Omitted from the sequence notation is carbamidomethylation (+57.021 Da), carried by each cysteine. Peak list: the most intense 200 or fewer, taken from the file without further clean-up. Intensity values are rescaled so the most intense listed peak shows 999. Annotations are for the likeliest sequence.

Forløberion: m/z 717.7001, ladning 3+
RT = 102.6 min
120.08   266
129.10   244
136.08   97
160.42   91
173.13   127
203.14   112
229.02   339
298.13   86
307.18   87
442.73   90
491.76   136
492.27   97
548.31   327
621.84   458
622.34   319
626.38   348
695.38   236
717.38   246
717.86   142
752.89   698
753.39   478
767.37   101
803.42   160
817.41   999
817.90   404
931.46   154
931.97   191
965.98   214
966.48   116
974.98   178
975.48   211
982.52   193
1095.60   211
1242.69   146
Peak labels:
y2 +IA	203.14
b6	626.38
b9 +PCV	982.52
b9^2	491.76
b10 +L	1095.60
b10^2	548.31
b11 +F	1242.69
b11^2	621.84
b12^2 +F	695.38
b13^2 +D	752.89
b14^2 +E	817.41
b16^2 +LD	931.46
b17^2 +S	974.98
b17-H2O^2	965.98
imm F	120.08
b11^2+i	622.34
b13^2+i	753.39
b16^2+i	931.97
b17-H2O^2+i	966.48
b17^2+i	975.48
ID: KARQAAPCVLFFDELDSIA
Assignment confidence: near certain
Formula: C96H151N25O29S | Calculated mass: 2150.0830 Da | Mass error: -2.1 ppm | Bond coverage: 9 of 18 | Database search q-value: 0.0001 | Protein match: Transitional endoplasmic reticulum ATPase (VCP, P55072) | Position in protein: 565-583 | Organism: Homo sapiens | Measured neutral mass: 2150.078 Da | Stretches of unproven order: K1-A6, P7-V9, L15-D16, I18-A19

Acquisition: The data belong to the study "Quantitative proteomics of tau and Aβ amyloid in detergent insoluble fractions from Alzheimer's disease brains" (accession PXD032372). Sample source (organism): Homo sapiens. Digestion protease: Lys-N. Spectra were recorded on Orbitrap Eclipse using HCD fragmentation.